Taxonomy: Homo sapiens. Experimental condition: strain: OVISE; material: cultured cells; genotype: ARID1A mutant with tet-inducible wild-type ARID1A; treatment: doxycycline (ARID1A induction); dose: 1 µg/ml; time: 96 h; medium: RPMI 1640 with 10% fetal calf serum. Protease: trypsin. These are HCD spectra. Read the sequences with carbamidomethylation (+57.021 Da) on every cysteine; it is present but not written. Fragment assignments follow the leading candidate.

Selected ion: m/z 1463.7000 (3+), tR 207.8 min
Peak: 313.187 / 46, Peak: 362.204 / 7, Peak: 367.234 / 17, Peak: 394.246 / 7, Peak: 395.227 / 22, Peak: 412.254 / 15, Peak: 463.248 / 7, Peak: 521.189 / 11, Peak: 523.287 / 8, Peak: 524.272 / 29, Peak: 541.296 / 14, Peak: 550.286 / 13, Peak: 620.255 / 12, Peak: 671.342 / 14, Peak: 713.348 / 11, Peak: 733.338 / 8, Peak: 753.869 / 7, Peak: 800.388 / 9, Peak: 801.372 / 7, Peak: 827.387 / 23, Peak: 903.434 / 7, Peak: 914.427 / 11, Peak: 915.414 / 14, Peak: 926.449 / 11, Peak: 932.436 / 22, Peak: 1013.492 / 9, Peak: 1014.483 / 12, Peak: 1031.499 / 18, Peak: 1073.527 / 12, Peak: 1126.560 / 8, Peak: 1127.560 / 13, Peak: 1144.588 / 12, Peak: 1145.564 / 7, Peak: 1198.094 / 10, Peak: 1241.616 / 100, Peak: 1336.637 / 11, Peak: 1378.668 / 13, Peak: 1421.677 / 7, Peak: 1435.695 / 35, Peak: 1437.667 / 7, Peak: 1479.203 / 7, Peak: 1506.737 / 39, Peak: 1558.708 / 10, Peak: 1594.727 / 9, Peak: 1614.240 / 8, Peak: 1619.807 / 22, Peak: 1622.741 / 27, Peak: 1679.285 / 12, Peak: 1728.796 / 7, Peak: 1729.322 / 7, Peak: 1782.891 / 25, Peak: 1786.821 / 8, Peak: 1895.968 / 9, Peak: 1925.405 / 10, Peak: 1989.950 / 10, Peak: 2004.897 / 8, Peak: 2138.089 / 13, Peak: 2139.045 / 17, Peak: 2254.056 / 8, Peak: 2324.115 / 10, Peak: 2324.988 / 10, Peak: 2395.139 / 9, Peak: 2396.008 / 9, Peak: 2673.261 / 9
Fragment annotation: 362.204 [y3 +SQK], 463.248 [y4 +T], 550.286 [y5 +S], 713.348 [y6 +Y], 827.387 [y7 +N], 926.449 [y8 +V], 1073.527 [y9 +F], 1241.616 [y11 +PA], 1378.668 [y12 +H], 1435.695 [y13 +G], 1506.737 [y14 +A], 753.869 [y14²⁺], 1619.807 [y15 +I], 1782.891 [y16 +Y], 1895.968 [y17 +I], 2138.089 [y19 +NQ], 2324.115 [y21 +AD], 2395.139 [y22 +A], 1198.094 [y22²⁺], 1336.637 [y24²⁺ +NY], 1421.677 [y26²⁺ +AV], 1479.203 [y27²⁺ +N[Deamidated]], 1594.727 [y29²⁺ +AC], 1729.322 [y32²⁺ +VLG], 1786.821 [y33²⁺ +D], 313.187 [b3 +QAL], 412.254 [b4 +V], 541.296 [b5 +E], 932.436 [b8 +FED], 1031.499 [b9 +V], 1144.588 [b10 +L], 394.246 [b4-H2O], 395.227 [b4-NH3], 523.287 [b5-H2O], 524.272 [b5-NH3], 671.342 [b6-NH3], 800.388 [b7-NH3], 914.427 [b8-H2O], 915.414 [b8-NH3], 1013.492 [b9-H2O], 1014.483 [b9-NH3], 1126.560 [b10-H2O], 1127.560 [b10-NH3], 1614.240 [b30-H2O²⁺], 521.189 [internal EFED]
Call: QALVEFEDVLGACN[Deamidated]AVNYAADNQIYIAGHPAFVNYSTSQK [70%] / QALVEFEDVLGACNAVNYAADNQIYIAGHPAFVNYSTSQK via the M+1 peak [20%] / QALVEFEDVLGACNAVN[Deamidated]YAADNQIYIAGHPAFVNYSTSQK [5%]
Observed mass: 4388.078 Da